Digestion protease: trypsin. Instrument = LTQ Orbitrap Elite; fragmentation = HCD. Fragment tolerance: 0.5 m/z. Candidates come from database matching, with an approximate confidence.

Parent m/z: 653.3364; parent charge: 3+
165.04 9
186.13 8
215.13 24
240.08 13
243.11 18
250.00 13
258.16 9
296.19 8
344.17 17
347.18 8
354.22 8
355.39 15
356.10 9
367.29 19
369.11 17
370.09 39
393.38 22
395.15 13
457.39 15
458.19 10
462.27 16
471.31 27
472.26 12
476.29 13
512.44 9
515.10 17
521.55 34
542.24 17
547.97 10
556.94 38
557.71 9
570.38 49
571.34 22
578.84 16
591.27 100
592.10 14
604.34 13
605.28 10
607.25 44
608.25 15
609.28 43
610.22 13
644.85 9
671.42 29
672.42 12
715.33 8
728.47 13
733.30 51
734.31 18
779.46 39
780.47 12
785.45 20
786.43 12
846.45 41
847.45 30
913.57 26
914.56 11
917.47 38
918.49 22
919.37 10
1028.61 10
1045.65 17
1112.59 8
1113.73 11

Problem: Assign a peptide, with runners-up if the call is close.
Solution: {"RNTVVTGGQQAIEQEAEK": "99%"}

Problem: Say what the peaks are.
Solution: 347.18 = y3; 476.29 = y4; 604.34 = y5; 733.30 = y6; 367.29 = y6^2; 846.45 = y7; 917.47 = y8; 1045.65 = y9; 186.13 = b3^2; 471.31 = b4; 570.38 = b5; 671.42 = b6; 728.47 = b7; 785.45 = b8; 393.38 = b8^2; 913.57 = b9; 457.39 = b9^2; 521.55 = b10^2; 1112.59 = b11; 556.94 = b11^2; 258.16 = y2-18; 715.33 = y6-18; 354.22 = b3-18; 512.44 = b10-18^2; 547.97 = b11-18^2; 243.11 = a2; 344.17 = a3; 571.34 = b5 M+1; 672.42 = b6 M+1; 734.31 = y6 M+1; 786.43 = b8 M+1; 914.56 = b9 M+1; 918.49 = y8 M+1